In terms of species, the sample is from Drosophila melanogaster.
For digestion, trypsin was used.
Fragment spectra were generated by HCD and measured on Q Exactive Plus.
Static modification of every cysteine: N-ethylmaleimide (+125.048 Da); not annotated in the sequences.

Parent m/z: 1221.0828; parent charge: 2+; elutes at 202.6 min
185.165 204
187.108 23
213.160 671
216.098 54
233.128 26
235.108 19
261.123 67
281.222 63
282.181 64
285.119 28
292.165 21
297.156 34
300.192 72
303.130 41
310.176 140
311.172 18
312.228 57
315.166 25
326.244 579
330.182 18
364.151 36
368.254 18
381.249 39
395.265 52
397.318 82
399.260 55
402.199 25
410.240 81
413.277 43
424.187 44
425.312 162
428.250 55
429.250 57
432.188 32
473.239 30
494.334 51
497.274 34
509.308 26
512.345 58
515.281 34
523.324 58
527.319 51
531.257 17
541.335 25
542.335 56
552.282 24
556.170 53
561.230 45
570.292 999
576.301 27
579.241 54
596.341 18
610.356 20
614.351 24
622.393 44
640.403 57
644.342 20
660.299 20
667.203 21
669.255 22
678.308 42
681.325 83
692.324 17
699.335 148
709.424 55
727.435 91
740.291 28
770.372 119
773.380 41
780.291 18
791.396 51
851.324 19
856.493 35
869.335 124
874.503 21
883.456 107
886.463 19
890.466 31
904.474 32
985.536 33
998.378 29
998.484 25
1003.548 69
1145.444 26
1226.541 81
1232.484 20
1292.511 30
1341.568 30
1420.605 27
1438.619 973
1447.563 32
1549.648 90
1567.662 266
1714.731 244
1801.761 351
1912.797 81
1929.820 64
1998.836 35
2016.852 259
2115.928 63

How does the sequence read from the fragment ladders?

From precursor m/z 1221.0828 and charge 2+, the neutral mass comes to 2440.151 Da.

y series, read from the C-terminus, starting from water plus a proton (19.018):
y2 310.176: +291.158 = a gap that may be K + Y (this step gives no order)
y3 473.239: +163.063 = Y
y4 570.292: +97.053 = P
y5 699.335: +129.043 = E
y6 770.372: +71.037 = A
y7 883.456: +113.084 = L/I
y8 998.484: +115.028 = D
y9 1226.541: +228.057 = C(+125.05)
y10 1341.568: +115.027 = D
y11 1438.619: +97.051 = P
y12 1567.662: +129.043 = E
y13 1714.731: +147.069 = F
y14 1801.761: +87.030 = S
y15 1929.820: +128.059 = Q
y16 2016.852: +87.032 = S
y17 2115.928: +99.076 = V
From the final y ion to the full peptide (MH+): 325.23 = a gap (residues unknown)

Here is the b series, read from the N-terminus and starting from a proton (1.007):
b2 213.160: +212.153 = a gap that may be L/I + V (this step gives no order)
b3 326.244: +113.084 = L/I
b4 425.312: +99.068 = V
b5 512.345: +87.033 = S
b6 640.403: +128.058 = Q
b7 727.435: +87.032 = S
b8 874.503: +147.068 = F
b9 1003.548: +129.045 = E

Sequence with mass gaps: {212.153}LVSQSFEPDCDLAEPY{291.158}. L = Leu or Ile.

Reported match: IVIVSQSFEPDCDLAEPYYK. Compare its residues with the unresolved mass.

The gap of 212.153 is IV, calculated 212.152.
The gap of 291.158 is YK, calculated 291.158.
The whole peptide comes to 2440.151 Da, against 2440.151 measured.

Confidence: 99%
Fragment ions:
185.165: a2
187.108: VS internal
213.160: b2
216.098: SQ internal
233.128: PY-CO internal
235.108: SF internal
261.123: PY internal
282.181: IVS-H2O internal
285.119: SQS-H2O internal
292.165: y2-H2O
297.156: VSQ-H2O internal
300.192: IVS internal
303.130: SQS internal
310.176: y2
312.228: VIV internal
315.166: VSQ internal
326.244: b3
364.151: SFE internal
397.318: a4
399.260: VIVS internal
402.199: VSQS internal
424.187: PYY internal
425.312: b4
428.250: IVSQ internal
473.239: y3
494.334: b5-H2O
512.345: b5
552.282: y4-H2O
556.170: PDCD internal
570.292: y4
622.393: b6-H2O
640.403: b6
669.255: PDCDL internal
681.325: y5-H2O
699.335: y5
709.424: b7-H2O
727.435: b7
740.291: PDCDLA internal
770.372: y6
856.493: b8-H2O
874.503: b8
883.456: y7
985.536: b9-H2O
998.484: y8
1003.548: b9
1226.541: y9
1341.568: y10
1420.605: y11-H2O
1438.619: y11
1549.648: y12-H2O
1567.662: y12
1714.731: y13
1801.761: y14
1912.797: y15-NH3
1929.820: y15
1998.836: y16-H2O
2016.852: y16
2115.928: y17